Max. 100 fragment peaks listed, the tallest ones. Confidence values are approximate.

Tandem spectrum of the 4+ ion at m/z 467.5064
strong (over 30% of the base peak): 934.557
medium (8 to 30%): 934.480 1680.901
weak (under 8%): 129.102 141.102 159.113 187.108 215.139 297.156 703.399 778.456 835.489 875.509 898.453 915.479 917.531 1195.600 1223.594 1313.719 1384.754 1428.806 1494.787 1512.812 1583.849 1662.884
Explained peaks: {"1313.719": "y12", "1384.754": "y13 +A", "1512.812": "y14 +Q", "1583.849": "y15 +A", "1680.901": "y16 +P", "187.108": "b2 +SV", "1662.884": "y16-H2O", "917.531": "b9-H2O", "159.113": "a2", "297.156": "int PAQ"}
First choice: SVPAQAPKRTQAPTKASE - strong
Modified residues: none
Precursor mass error: +0.3 ppm
Cleavages seen: 5 of 17
Organism: Homo sapiens
Order not shown by the fragments: S1-V2, P7-E18

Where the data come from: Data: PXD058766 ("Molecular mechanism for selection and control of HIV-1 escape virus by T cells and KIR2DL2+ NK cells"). Species listed for the study: Homo sapiens and Human immunodeficiency virus 1. Recorded for this sample: strain: CD4.221-C*12:02; material: B lymphoblastoid cells; treatment: HIV-1 NL4-3 PolV472A infection; genotype: virus Pol V472A mutant; time: 3 days post infection; extract: HLA class I peptides (W6/32 immunoprecipitation); fraction: even fraction pool. There was no protease digestion in this experiment. Data acquired on Q Exactive HF.